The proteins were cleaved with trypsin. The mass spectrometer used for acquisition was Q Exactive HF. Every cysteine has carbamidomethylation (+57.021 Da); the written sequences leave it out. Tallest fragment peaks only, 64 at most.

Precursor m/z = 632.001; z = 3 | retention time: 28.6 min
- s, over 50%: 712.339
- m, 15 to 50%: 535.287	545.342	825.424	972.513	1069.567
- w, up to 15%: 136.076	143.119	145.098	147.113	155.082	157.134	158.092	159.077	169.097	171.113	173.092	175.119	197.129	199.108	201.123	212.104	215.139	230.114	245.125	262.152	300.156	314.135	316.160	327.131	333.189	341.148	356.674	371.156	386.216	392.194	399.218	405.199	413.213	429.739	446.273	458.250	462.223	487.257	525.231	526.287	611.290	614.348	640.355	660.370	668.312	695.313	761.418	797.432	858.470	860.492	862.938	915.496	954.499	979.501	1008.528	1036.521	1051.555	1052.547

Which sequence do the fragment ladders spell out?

Precursor neutral mass is 1892.981 Da (m/z 632.001, charge state 3+).

y series, read from the C-terminus, starting from water plus a proton (19.018):
y1 175.119: +156.101 = R
y2 262.152: +87.033 = S
y3 333.189: +71.037 = A
y4 446.273: +113.084 = L/I
y5 545.342: +99.069 = V
y6 660.370: +115.028 = D
y7 761.418: +101.048 = T
y8 858.470: +97.052 = P
y9 915.496: +57.026 = G
y10 972.513: +57.017 = G
y11 1069.567: +97.054 = P
What remains between the final y ion and the whole peptide (MH+)? 824.42 = a gap that this step does not resolve

The b series goes from the N-terminus, and its starting value is a proton (1.007):
b2 159.077: +158.070 = maybe A + S, or G + T; order not shown
b3 230.114: +71.037 = A
b4 386.216: +156.102 = R
b ion 712.339: +326.123 = perhaps Y + Y
b ion 825.424: +113.085 = L/I
b ion 979.501: +154.077 = maybe G + P; order not shown
b ion 1036.521: +57.020 = G

That gives {158.070}AR{326.123}LPGGPTDVLASR; these steps do not settle the rest. I and L are not distinguished.

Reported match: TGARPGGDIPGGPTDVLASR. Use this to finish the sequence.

Gap 158.070 -> TG (158.069)
Gap 326.123 -> PGGD (326.123)
The peptide's calculated mass is 1892.970 Da.

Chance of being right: 0.99
Fragment ions: 175.119 = y1, 262.152 = y2, 333.189 = y3, 446.273 = y4, 545.342 = y5, 660.370 = y6, 761.418 = y7, 858.470 = y8, 429.739 = y8^2, 915.496 = y9, 458.250 = y9^2, 972.513 = y10, 1069.567 = y11, 535.287 = y11^2, 159.077 = b2, 230.114 = b3, 386.216 = b4, 712.339 = b8, 356.674 = b8^2, 825.424 = b9, 413.213 = b9^2, 979.501 = b11, 1036.521 = b12, 158.092 = y1-NH3, 245.125 = y2-NH3, 316.160 = y3-NH3, 954.499 = y10-H2O, 1051.555 = y11-H2O, 1052.547 = y11-NH3, 526.287 = y11-H2O^2, 212.104 = b3-H2O, 695.313 = b8-NH3, 797.432 = a9, 1008.528 = a12, 155.082 = PG internal, 171.113 = PT-CO internal, 199.108 = PT internal, 314.135 = PTD internal, 327.131 = PGGD internal, 371.156 = GPTD internal, 525.231 = PGGPTD internal